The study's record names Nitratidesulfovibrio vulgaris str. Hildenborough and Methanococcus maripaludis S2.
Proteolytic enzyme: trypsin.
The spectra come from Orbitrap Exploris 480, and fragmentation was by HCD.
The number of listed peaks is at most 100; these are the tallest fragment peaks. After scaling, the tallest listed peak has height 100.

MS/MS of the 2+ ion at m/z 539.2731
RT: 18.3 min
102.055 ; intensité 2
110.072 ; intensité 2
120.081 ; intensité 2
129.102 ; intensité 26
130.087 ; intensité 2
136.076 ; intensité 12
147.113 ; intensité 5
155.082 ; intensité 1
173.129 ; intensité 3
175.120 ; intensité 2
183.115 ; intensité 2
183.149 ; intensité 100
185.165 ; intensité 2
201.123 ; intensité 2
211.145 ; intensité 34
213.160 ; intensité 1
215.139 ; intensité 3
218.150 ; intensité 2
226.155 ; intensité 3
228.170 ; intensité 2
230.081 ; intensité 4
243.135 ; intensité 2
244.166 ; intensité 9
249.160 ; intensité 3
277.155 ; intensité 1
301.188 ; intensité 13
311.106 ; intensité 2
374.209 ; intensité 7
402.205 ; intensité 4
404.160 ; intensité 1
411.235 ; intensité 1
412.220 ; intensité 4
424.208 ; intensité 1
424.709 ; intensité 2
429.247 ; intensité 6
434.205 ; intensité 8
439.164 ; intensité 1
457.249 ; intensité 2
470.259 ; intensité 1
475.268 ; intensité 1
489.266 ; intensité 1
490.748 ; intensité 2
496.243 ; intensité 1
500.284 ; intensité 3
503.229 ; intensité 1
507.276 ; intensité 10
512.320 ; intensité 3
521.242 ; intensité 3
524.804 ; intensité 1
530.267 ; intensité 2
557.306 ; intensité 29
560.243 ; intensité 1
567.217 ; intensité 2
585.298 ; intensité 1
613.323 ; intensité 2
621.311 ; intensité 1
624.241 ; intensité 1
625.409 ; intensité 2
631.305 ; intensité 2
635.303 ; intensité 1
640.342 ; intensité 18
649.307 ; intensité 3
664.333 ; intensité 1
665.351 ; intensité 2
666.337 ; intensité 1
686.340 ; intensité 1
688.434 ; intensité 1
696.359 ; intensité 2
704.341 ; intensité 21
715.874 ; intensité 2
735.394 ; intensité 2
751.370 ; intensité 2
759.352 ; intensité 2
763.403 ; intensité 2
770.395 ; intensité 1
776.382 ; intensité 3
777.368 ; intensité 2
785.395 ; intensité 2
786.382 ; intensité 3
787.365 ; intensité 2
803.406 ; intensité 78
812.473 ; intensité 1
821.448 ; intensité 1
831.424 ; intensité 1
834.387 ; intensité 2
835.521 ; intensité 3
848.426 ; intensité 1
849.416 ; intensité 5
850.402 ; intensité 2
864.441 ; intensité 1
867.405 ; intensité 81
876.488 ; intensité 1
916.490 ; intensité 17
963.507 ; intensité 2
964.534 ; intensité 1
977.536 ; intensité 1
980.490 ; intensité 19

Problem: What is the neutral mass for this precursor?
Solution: The neutral mass is 1076.532 Da, from (m/z − 1.00728) × 2.

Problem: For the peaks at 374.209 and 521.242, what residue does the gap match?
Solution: The two peaks differ by 147.033; this matches methionine (M) with oxidation, residue mass 147.035.

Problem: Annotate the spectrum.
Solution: y1 +K at 147.113, y2 +P at 244.166, y3 +G at 301.188, y4 +Q at 429.247, y5 +A at 500.284, y6 +G at 557.306, y7 +M[Oxidation] at 704.341, y8 +Y at 867.405, y8 2+ at 434.205, y9 +I at 980.490, y9 2+ at 490.748, b2 +PI at 211.145, b3 +Y at 374.209, b4 +M[Oxidation] at 521.242, b6 +GA at 649.307, b7 +Q at 777.368, b8 +G at 834.387, y1-H2O at 129.102, y1-NH3 at 130.087, y2-H2O at 226.155, y4-H2O at 411.235, y4-NH3 at 412.220, y7-CH4SO at 640.342, y8-CH4SO at 803.406, y8-CH4SO 2+ at 402.205, y9-CH4SO at 916.490, b4-CH4SO at 457.249, b4-H2O at 503.229, b7-H2O at 759.352, a2 at 183.149, a6 at 621.311, prec-CH4SO 2+ at 507.276, prec-H2O 2+ at 530.267, internal-GP at 155.082, internal-IY-CO at 249.160, internal-IY at 277.155, internal-YM[Oxidation] at 311.106, internal-M[Oxidation]GAQ at 404.160, internal-YM[Oxidation]GA at 439.164, immonium Y at 136.076

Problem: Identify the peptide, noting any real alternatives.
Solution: PIYM[Oxidation]GAQGPK [99%]

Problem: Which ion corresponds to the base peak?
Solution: That's a2 at m/z 183.149, in other words the first 2 residues (PI), charge 1+, minus CO.

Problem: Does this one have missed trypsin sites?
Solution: No, none.

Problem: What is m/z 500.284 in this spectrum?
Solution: That peak, m/z 500.284, is y5: the last 5 residues (AQGPK), charge 1+.

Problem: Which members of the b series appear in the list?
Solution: b2, b3, b4, b6, b7 and b8.